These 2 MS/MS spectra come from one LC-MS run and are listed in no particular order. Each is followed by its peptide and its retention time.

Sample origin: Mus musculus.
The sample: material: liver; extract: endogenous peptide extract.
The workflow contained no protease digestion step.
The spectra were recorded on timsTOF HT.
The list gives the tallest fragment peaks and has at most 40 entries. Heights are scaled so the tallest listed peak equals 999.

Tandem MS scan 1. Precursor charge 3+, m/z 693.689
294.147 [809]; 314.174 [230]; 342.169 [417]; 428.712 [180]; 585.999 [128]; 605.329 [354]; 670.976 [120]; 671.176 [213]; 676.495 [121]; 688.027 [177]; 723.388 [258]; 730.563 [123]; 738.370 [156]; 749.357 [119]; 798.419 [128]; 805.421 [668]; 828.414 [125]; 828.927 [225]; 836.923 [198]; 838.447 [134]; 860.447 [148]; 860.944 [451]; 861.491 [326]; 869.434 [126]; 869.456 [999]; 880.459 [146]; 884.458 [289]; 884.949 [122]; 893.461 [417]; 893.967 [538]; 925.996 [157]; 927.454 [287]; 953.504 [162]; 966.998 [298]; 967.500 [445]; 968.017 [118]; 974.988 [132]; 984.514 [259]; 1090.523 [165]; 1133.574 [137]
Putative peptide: (+42.01)-ADIQTERAYQKQPTIFQ (confidence 99%)
Peak labels: 294.147 [y2]; 605.329 [y5]; 861.491 [y7]; 805.421 [y13++]; 869.456 [y14++]; 925.996 [y15++]; 342.169 [b3]; 428.712 [b7++]; 927.454 [b8]; 1090.523 [b9]; 836.923 [b14++]; 893.461 [b15++]; 966.998 [b16++]; 860.447 [y14-H2O++]; 860.944 [y14-NH3++]; 974.988 [y16-NH3++]; 828.414 [b14-NH3++]; 884.458 [b15-H2O++]; 884.949 [b15-NH3++]; 314.174 [a3]; 688.027 [parent-NH3+++]; 893.967 [b15++ iso1]; 967.500 [b16++ iso1]
tR = 29.2 min

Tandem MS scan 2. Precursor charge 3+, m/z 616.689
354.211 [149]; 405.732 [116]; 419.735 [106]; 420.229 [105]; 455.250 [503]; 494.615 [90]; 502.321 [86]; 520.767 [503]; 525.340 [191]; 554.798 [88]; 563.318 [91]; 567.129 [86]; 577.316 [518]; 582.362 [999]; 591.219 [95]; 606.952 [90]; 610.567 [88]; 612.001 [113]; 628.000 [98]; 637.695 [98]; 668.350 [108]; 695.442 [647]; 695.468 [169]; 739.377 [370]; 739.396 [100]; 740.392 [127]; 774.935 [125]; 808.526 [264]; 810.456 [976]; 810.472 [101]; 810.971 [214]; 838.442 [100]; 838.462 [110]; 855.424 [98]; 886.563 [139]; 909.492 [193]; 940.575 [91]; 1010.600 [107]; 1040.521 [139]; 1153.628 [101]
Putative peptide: ARPTGGAGAVAMLIGPKAPL (confidence 99%)
Peak labels: 525.340 [y5]; 582.362 [y6]; 695.442 [y7]; 808.526 [y8]; 1010.600 [y10]; 810.971 [y18++]; 668.350 [b8]; 739.377 [b9]; 838.462 [b10]; 419.735 [b10++]; 909.492 [b11]; 455.250 [b11++]; 1040.521 [b12]; 520.767 [b12++]; 1153.628 [b13]; 577.316 [b13++]; 774.935 [b17++]; 810.456 [b18++]; 354.211 [int(GPKA)]
tR = 38.2 min